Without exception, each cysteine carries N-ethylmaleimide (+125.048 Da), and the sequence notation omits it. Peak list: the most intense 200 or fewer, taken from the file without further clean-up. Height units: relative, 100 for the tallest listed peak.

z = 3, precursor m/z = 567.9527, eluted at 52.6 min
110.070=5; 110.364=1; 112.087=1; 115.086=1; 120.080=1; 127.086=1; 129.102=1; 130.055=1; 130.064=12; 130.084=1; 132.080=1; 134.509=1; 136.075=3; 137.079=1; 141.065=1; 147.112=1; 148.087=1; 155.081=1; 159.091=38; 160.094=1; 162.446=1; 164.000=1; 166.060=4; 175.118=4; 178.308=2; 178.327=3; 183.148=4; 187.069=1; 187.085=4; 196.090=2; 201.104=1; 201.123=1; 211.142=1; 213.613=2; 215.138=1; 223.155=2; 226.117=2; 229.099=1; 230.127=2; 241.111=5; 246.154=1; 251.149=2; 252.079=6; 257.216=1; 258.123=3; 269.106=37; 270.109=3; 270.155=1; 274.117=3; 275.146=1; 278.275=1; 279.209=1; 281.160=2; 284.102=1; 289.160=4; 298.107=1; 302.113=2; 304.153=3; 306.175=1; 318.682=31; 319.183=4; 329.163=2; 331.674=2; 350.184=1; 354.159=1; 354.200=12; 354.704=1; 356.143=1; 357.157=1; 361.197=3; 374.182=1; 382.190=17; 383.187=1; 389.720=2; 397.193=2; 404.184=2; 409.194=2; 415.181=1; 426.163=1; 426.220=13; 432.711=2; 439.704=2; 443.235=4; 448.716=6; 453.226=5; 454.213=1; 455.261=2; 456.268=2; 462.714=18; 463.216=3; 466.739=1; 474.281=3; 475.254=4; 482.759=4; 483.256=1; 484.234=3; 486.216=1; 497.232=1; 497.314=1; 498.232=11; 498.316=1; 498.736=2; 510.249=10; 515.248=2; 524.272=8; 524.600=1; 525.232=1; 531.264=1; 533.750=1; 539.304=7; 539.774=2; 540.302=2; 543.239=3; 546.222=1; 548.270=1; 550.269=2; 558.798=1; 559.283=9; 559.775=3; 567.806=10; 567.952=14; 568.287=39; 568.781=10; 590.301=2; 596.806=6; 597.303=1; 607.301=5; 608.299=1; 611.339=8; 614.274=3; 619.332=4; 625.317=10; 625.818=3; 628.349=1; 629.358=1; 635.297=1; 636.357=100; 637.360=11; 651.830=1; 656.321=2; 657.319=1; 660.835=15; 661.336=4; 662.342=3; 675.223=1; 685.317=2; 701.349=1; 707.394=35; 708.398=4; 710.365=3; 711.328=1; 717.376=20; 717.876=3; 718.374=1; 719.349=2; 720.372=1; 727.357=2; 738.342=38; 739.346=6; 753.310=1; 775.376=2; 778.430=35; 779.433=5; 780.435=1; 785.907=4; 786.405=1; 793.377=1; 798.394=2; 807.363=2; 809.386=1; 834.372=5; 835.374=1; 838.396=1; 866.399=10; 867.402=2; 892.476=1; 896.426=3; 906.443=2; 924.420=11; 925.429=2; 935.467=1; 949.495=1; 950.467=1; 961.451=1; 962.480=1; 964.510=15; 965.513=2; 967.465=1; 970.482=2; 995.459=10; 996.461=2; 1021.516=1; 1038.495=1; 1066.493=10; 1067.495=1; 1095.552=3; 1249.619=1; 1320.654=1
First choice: MHIAGPMWAAPIHNR, confident, 99%
Elemental formula: C76H116N24O17S2
Calculated mass: 1700.8392 Da
Share of listed intensity explained: 71%
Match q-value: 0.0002
Observed mass: 1700.836 Da
Residues the ladder does not order: none
Peak assignments: 636.357 [y5] | 738.342 [b7] | 159.091 [imm. W] | 269.106 [b2] | 778.430 [y7] | 707.394 [y6] | 318.682 [y5++] | 717.376 [y13++] | 462.714 [b8++] | 382.190 [b3] | 660.835 [y12++] | 964.510 [y8] | 567.952 [p+++] | 426.220 [y3] | 354.200 [y6++] | 498.232 [b9++] | 924.420 [b8] | 637.360 [y5 iso1] | 625.317 [y11++] | 995.459 [b9] | 510.249 [b5] | 1066.493 [b10] | 524.272 [y14+++] | 539.304 [y4] | 596.806 [y10++] | 739.346 [b7 iso1] | 607.301 [b6] | 453.226 [b4] | 110.070 [imm. H] | 779.433 [y7 iso1] | 241.111 [a2] | 175.118 [y1] | 482.759 [y8++] | 289.160 [y2] | 708.398 [y6 iso1] | 183.148 [internal PI-CO] | 661.336 [y12++ iso1] | 619.332 [y5-NH3] | 319.183 [y5++ iso1] | 785.907 [y14++] | 304.153 [b6++] | 896.426 [a8] | 463.216 [b8++ iso1] | 1095.552 [y9] | 717.876 [y13++ iso1] | 625.818 [y11++ iso1] | 258.123 [internal WA] | 270.109 [b2 iso1] | 996.461 [b9 iso1] | 965.513 [y8 iso1] | 251.149 [internal HI] | 213.613 [y3++] | 389.720 [y7++] | 498.736 [b9++ iso1] | 329.163 [internal WAA] | 226.117 [internal AGP] | 223.155 [internal HI-CO] | 409.194 [y3-NH3] | 925.429 [b8 iso1] | 230.127 [internal WA-CO] | 1038.495 [a10] | 1249.619 [y11] | 357.157 [internal AGPM] | 533.750 [b10++] | 718.374 [y13++ iso2] | 211.142 [internal PI] | 967.465 [a9] | 608.299 [b6 iso1] | 786.405 [y14++ iso1] | 1067.495 [b10 iso1] | 597.303 [y10++ iso1] | 354.704 [y6++ iso1] | 483.256 [y8++ iso1] | 486.216 [internal PMWA] | 229.099 [internal PM] | 780.435 [y7 iso2] | 201.104 [internal PM-CO] | 1320.654 [y12] | 415.181 [internal PMW] | 270.155 [y4++] | 155.081 [internal GP] | 127.086 [internal GP-CO] | 160.094 [imm. W iso1] | 112.087 [imm. R-NH3]

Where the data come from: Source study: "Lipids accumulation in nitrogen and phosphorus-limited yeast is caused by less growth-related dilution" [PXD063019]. Species in the dataset: Yarrowia lipolytica and Rhodotorula toruloides. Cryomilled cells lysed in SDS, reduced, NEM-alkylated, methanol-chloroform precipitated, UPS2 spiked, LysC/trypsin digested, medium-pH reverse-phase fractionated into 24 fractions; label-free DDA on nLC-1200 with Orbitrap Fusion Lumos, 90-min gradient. The digestion used trypsin. Fragmentation used: HCD.